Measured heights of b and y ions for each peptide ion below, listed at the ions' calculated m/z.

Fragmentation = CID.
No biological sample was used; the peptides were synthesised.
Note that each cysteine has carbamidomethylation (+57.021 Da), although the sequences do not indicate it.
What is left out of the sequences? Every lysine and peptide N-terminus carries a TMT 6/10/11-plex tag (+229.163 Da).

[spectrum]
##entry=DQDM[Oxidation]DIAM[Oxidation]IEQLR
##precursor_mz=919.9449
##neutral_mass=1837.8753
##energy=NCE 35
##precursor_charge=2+
mz  Intensity %  Annotation
345.20  20  b1
588.28  100  b3
989.54  60  y8
1251.61  40  y10

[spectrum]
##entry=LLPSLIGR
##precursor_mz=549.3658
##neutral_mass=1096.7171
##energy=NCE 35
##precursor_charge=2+
mz  Intensity %  Annotation
175.12  8  y1
229.66  2  y4++
232.14  2  y2
343.25  59  b1
345.22  3  y3
456.34  74  b2
458.31  3  y4
545.34  1  y5
640.42  12  b4
642.39  100  y6
753.51  47  b5
755.48  61  y7
866.59  31  b6
923.61  18  b7

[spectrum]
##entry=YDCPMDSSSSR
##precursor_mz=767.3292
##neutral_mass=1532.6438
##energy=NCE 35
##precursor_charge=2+
mz  Intensity %  Annotation
349.18  2  y3
393.23  5  b1
433.69  1  y8++
436.22  7  y4
508.26  76  b2
513.70  1  y9++
523.25  97  y5
638.27  3  y6
668.29  22  b3
866.37  16  y8
896.38  6  b5
1011.41  100  b6
1026.40  80  y9
1098.44  4  b7
1141.42  13  y10
1185.48  5  b8
1272.51  1  b9
1359.54  3  b10

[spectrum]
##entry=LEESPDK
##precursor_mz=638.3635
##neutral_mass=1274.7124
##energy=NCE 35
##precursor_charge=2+
mz  Intensity %  Annotation
343.25  2  b1
376.28  13  y1
472.30  4  b2
588.36  5  y3
601.34  100  b3
675.39  5  y4
688.37  4  b4
804.43  4  y5
900.45  12  b6
933.47  3  y6

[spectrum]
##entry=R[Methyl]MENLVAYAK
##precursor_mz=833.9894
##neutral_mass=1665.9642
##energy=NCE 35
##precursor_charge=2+
mz  Intensity %  Annotation
376.28  62  y1
390.74  1  y5++
400.29  18  b1
444.25  6  b5++
447.31  65  y2
493.79  9  b6++
504.31  3  y7++
529.30  19  b7++
531.33  11  b2
610.38  81  y3
646.36  9  b9++
660.37  65  b3
681.41  100  y4
774.41  20  b4
780.48  41  y5
887.50  19  b5
893.57  23  y6
986.57  49  b6
1007.61  81  y7
1057.60  50  b7
1136.65  19  y8
1220.67  53  b8
1267.69  45  y9
1291.70  56  b9

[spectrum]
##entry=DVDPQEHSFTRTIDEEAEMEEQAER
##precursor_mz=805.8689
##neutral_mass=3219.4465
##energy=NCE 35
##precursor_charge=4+
mz  Intensity %  Annotation
345.20  3  b1
375.20  1  y3
444.27  1  b2
503.26  3  y4
525.76  2  b7++
559.29  51  b3
569.27  2  b8++
585.97  1  b13+++
624.31  6  b14+++
632.30  8  y5
642.81  1  b9++
667.32  3  b15+++
693.33  1  b10++
710.34  11  b16+++
724.32  1  y18+++
734.02  16  b17+++
761.34  10  y6
770.01  5  y19+++
771.38  4  b11++
777.03  18  b18+++
784.40  15  b5
789.83  6  y13++
813.02  1  y20+++
820.71  2  b19+++
821.90  8  b12++
855.71  1  y21+++
863.73  11  b20+++
878.45  2  b13++
888.06  100  y22+++
892.38  11  y7
906.74  5  b21+++
913.45  5  b6
935.96  5  b14++
949.43  4  b22+++
959.43  1  y24+++
968.93  1  y16++
973.10  4  b23+++
1000.48  2  b15++
1016.12  10  b24+++
1021.43  8  y8
1042.47  6  y17++
1065.00  5  b16++
1085.98  10  y18++
1092.46  4  y9
1100.52  4  b17++
1154.51  6  y19++
1165.04  7  b18++
1219.03  5  y20++
1221.51  1  y10
1230.56  1  b19++
1350.55  3  y11
1465.57  1  y12

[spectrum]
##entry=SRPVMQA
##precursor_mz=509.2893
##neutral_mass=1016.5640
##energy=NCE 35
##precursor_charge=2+
mz  Intensity %  Annotation
218.11  6  y2
317.20  6  b1
335.22  12  b4++
349.15  12  y3
400.74  35  b5++
464.77  100  b6++
545.28  18  y5
669.42  12  b4
701.38  6  y6
800.47  24  b5

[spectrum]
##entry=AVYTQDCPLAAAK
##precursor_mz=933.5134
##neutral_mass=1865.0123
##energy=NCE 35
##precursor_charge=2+
mz  Intensity %  Annotation
301.21  17  b1
376.28  25  y1
400.28  31  b2
447.31  27  y2
518.35  29  y3
537.79  1  y8++
563.34  30  b3
589.39  25  y4
664.39  18  b4
702.47  6  y5
792.45  17  b5
799.52  54  y6
907.47  100  b6
959.55  90  y7
1067.50  33  b7
1074.58  27  y8
1164.56  2  b8
1202.64  16  y9
1277.64  17  b9
1303.69  33  y10
1348.68  24  b10
1419.71  18  b11
1466.75  33  y11
1490.75  16  b12
1565.82  13  y12